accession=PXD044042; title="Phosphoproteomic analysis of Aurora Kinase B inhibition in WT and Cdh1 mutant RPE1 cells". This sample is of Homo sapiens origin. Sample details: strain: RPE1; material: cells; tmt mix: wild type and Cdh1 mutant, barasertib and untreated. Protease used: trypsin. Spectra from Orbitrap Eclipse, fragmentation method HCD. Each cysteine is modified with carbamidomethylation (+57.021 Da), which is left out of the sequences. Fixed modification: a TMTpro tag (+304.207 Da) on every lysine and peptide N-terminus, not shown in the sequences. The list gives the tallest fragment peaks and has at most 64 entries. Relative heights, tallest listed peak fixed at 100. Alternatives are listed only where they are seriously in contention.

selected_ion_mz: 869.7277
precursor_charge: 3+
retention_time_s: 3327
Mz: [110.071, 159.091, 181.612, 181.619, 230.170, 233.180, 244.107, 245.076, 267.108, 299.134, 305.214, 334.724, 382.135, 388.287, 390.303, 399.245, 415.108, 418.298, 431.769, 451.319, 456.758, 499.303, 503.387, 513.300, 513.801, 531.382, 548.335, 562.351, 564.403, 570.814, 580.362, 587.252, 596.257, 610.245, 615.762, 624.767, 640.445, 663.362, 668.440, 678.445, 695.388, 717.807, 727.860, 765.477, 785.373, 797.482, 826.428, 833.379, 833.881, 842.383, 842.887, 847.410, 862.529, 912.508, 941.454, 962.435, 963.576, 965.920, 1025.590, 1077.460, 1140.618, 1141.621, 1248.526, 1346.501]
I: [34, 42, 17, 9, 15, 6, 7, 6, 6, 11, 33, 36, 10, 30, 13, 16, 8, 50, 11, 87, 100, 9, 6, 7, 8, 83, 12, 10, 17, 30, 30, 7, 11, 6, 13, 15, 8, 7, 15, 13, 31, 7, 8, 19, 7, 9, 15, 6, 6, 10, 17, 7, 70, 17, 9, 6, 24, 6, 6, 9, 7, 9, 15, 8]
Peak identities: 451.32: y1; 580.36: y2; 695.39: y3; 826.43: y4; 941.45: y5; 418.30: b1; 531.38: b2; 668.44: b3; 334.72: b3++; 797.48: b4; 399.25: b4++; 912.51: b5; 456.76: b5++; 1025.59: b6; 513.30: b6++; 1140.62: b7; 570.81: b7++; 562.35: y2-H2O; 842.38: b12-H3PO4++; 390.30: a1; 503.39: a2; 640.45: a3; 245.08: internal ED; 267.11: internal HE; 382.14: internal HED; 110.07: immonium H; 305.21: intact tag; 513.80: b6++ isotope; 842.89: b12-H3PO4++ isotope; 1141.62: b7 isotope
Candidate peptides:
1) LLHEDLDES(+79.97)DDDMDEK [99%]
Modifications: phosphorylation on S9
Molecular formula: C93[13C]14H170N21[15N]4O45PS
Monoisotopic mass: 2606.1592 Da
Cleavages seen: 12 of 15
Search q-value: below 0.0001
Source protein: Arf-GAP with SH3 domain, ANK repeat and PH domain-containing protein 2 (ASAP2, O43150)
Organism: Homo sapiens
Measured neutral mass: 2606.161 Da